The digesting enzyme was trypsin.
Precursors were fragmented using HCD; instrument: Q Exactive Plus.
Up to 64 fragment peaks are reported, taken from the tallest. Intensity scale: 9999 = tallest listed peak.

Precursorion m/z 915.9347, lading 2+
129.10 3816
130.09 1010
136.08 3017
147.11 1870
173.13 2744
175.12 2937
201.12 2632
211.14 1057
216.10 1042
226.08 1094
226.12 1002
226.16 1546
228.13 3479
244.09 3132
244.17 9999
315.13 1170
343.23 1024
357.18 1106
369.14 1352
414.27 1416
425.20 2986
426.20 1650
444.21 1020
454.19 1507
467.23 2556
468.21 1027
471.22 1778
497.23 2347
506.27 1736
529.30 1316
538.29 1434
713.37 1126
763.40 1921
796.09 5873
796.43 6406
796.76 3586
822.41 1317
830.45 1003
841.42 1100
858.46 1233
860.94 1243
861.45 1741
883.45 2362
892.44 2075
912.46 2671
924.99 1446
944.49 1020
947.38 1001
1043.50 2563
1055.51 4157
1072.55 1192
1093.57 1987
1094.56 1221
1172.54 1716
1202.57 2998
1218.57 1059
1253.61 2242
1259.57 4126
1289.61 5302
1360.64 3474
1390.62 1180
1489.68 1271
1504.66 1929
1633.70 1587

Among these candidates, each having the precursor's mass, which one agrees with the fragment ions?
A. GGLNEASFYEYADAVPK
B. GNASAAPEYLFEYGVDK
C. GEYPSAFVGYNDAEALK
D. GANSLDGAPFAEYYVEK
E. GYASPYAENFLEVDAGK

Best fit: A

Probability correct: 0.99
Peaks accounted for: {"244.17": "y2", "1289.61": "y11", "1055.51": "y9", "129.10": "y1-H2O", "228.13": "b3", "1360.64": "y12", "136.08": "imm(Y)", "1202.57": "y10", "892.44": "y8", "763.40": "y7", "147.11": "y1", "471.22": "b5", "226.16": "y2-H2O", "454.19": "b5-NH3", "414.27": "y4", "529.30": "y5", "1489.68": "y13", "315.13": "internal NEA", "357.18": "internal LNE", "343.23": "y3", "130.09": "y1-NH3"}